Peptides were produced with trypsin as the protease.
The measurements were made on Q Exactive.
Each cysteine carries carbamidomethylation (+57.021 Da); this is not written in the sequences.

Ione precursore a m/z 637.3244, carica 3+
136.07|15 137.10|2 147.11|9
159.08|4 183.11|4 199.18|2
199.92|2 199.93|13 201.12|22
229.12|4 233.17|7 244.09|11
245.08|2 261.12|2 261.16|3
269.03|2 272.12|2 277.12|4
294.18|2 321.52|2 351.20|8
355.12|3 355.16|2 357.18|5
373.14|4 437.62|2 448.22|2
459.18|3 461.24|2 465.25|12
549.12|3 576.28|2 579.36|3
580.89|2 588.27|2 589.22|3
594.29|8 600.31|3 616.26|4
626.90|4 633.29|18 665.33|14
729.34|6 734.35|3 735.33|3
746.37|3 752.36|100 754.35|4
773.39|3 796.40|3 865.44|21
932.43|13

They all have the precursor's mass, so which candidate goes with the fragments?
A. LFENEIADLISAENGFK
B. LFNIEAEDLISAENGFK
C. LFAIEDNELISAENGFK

Answer: A (LFENEIADLISAENGFK). Matched b and y ions per candidate: 12 for A, 10 for B and 10 for C.

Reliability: 0.99
Explained peaks:
- y1, 147.11
- y2, 294.18
- y3, 351.20
- y4, 465.25
- y5, 594.29
- y6, 665.33
- y7, 752.36
- y8, 865.44
- b2, 261.16
- b5, 633.29
- b6, 746.37
- b8, 932.43
- y4-NH3, 448.22
- y5-H2O, 576.28
- y7-H2O, 734.35
- y7-NH3, 735.33
- b5-NH3, 616.26
- b6-NH3, 729.34
- a2, 233.17
- int. SA, 159.08
- int. IS-H2O, 183.11
- int. IS, 201.12
- int. DL, 229.12
- int. EN, 244.09
- int. FE, 277.12
- int. ENE-H2O, 355.12
- int. NEI, 357.18
- int. ENE, 373.14